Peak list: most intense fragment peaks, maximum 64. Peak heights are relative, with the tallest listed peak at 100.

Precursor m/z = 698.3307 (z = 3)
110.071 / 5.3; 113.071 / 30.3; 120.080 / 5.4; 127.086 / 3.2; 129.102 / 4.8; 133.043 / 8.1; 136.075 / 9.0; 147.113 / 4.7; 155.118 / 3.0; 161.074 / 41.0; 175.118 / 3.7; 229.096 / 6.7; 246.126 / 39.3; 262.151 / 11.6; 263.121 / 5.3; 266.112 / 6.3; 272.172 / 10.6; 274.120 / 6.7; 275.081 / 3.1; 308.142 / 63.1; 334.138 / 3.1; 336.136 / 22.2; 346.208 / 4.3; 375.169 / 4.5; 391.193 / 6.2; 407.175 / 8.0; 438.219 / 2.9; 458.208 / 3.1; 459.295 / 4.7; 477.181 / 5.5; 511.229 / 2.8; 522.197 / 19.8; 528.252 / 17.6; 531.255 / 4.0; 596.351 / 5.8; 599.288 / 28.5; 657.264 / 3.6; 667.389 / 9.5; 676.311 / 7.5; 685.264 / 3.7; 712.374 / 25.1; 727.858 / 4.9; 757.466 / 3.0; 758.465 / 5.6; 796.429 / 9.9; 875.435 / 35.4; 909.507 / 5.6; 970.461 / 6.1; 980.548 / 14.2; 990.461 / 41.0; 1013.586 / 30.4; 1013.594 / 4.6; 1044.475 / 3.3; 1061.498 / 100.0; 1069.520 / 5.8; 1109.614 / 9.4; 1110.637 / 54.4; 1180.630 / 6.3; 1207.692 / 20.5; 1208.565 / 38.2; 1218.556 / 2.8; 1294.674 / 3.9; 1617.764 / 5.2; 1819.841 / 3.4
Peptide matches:
1. C[+57.0215]LTTYC[+57.0215]NAEALEAHLAQK	99%
Mods: carbamidomethylation on C1 and carbamidomethylation on C6; Chemical formula: C88H141N25O30S2; Monoisotopic mass: 2091.9718 Da; Matched intensity: 18%; Cleavages seen: 14 of 17; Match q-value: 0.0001
Peak labels: 246.126 -> a2, 980.548 -> y9, 796.429 -> y7, 667.389 -> y6, 136.075 -> imm. Y, 133.043 -> a1, 274.120 -> b2, 1180.630 -> y11, 596.351 -> y5, 909.507 -> y8, 110.071 -> imm. H, 1617.764 -> y14, 727.858 -> y13^2, 129.102 -> y1-H2O, 459.295 -> y4, 147.113 -> y1, 375.169 -> b3, 346.208 -> y3, 1294.674 -> y12, 458.208 -> b4-H2O

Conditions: For digestion, trypsin was used. The instrument in this experiment was Orbitrap Fusion Lumos.